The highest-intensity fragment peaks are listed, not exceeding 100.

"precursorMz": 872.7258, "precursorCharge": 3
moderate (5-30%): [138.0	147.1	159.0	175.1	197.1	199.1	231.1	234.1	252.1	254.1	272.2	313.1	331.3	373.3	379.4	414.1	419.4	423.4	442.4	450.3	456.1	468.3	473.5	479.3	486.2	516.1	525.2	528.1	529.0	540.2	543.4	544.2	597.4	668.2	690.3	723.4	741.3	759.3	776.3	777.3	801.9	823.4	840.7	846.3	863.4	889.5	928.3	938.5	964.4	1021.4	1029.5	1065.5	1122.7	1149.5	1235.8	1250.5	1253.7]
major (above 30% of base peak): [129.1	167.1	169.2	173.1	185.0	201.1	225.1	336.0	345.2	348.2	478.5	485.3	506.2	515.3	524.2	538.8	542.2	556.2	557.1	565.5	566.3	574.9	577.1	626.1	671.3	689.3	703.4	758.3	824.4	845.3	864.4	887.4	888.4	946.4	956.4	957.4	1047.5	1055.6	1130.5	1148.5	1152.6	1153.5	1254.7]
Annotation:
1152.6	y11-98
887.4	y8
689.3	b6
485.3	y4
1148.5	b11-18
671.3	b6-18
225.1	b2
888.4	y8 13C
703.4	y6
1047.5	b10-18
129.1	y1-18
824.4	b23^3+
542.2	b5
956.4	y9-98
1055.6	y10-98
348.2	y3
345.2	b6^2+
758.3	b7-18
946.4	b9-18
556.2	y5
234.1	y2
776.3	b7
1235.8	b23^2+
197.1	a2
1250.5	y11
147.1	y1
1149.5	b11-18 13C
1065.5	b10
1253.7	y12-98
690.3	b6 13C
863.4	b8
723.4	b14-18^2+
964.4	b9
Best match: HSSETFSSTTTVTPVS[Phospho]PSFAHNSK (confidence 0.90); or HSSETFSSTTTVTPVSPS[Phospho]FAHNSK (confidence 0.05)
PTMs: phosphorylation on S16; Elemental formula: C109H167N30O43P; Calculated mass: 2615.1541 Da; Mass error: +0.6 ppm; Matched intensity: 38%; Cleavages seen: 15 of 23; Species: Mus musculus; Observed mass: 2615.156 Da; Residues the ladder does not order: H1-S2, S3-T5, T11-T13, P14-S16, P17-S18

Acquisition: Sample origin: Mus musculus. For these measurements the instrument was Orbitrap Fusion Lumos. Fragments were measured at unit resolution, so match them within 0.5 m/z.